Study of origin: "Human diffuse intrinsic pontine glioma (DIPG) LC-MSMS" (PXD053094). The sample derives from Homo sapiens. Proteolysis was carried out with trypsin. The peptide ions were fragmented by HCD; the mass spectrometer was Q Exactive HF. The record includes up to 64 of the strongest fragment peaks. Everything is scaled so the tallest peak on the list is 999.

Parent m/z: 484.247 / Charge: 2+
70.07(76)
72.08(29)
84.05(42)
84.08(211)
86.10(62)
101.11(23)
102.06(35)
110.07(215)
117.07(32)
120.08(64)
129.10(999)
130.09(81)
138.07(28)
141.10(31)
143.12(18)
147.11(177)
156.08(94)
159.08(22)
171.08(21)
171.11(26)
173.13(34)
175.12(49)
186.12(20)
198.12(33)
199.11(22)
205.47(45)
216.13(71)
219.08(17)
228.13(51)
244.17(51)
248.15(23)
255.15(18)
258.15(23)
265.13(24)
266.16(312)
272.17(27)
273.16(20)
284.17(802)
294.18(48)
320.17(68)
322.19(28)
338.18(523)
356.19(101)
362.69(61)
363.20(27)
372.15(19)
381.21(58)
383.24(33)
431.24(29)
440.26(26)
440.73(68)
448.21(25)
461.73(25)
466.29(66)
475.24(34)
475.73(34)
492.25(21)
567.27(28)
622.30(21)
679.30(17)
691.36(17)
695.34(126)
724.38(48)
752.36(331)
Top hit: SKGQE[Carbamidomethyl]SFK
Reliability: 90%
Modifications: carbamidomethylation on E5
Formula: C41H66N12O15
Share of listed intensity explained: 44%
Cleavages seen: 7 of 7
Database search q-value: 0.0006
Protein: Nucleophosmin (NPM1, P06748)
Organism: Homo sapiens
Observed mass: 966.479 Da
Residues the ladder does not order: none
Fragment assignments: 129.10 y1-H2O | 752.36 y6 | 84.08 K-NH3 immonium | 147.11 y1 | 695.34 y5 | 130.09 y1-NH3 | 216.13 b2 | 440.73 y7²⁺ | 120.08 F immonium | 381.21 y3 | 294.18 y2 | 84.05 Q-NH3 immonium | 475.24 parent-H2O²⁺ | 475.73 parent-NH3²⁺ | 198.12 b2-H2O | 567.27 y4 | 363.20 y3-H2O | 101.11 K immonium | 199.11 b2-NH3 | 273.16 b3 | 372.15 internal GQE[Carbamidomethyl] | 255.15 b3-H2O